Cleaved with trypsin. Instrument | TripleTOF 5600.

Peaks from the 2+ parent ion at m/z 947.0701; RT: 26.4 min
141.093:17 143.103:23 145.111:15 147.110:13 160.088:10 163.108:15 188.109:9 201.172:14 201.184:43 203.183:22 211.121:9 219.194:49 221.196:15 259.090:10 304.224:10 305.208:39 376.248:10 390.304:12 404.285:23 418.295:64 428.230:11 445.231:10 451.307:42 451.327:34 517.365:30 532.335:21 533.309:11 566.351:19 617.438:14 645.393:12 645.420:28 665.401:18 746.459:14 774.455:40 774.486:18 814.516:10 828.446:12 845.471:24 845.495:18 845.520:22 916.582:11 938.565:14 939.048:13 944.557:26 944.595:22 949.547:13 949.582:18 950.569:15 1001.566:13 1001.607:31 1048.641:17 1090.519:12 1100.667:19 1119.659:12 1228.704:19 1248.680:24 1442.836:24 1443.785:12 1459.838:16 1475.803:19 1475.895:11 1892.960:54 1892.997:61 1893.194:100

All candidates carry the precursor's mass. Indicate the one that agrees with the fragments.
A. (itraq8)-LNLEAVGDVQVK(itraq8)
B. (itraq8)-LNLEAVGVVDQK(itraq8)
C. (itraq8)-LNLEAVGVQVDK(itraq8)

Option C, (itraq8)-LNLEAVGVQVDK(itraq8). The number of matched b and y ions is 12 for A, 13 for B and 16 for C.

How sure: near certain
Peak annotations: 305.208 is cleaved tag, 390.304 is a1, 418.295 is b1, 451.327 is y1, 532.335 is b2, 566.351 is y2, 617.438 is a3, 645.420 is b3, 665.401 is y3, 774.455 is b4, 845.495 is b5, 938.565 is parent-NH3++, 944.557 is b6, 949.547 is y6, 1001.607 is b7, 1048.641 is y7, 1100.667 is b8, 1119.659 is y8, 1228.704 is b9, 1248.680 is y9, 1442.836 is b11, 1475.803 is y11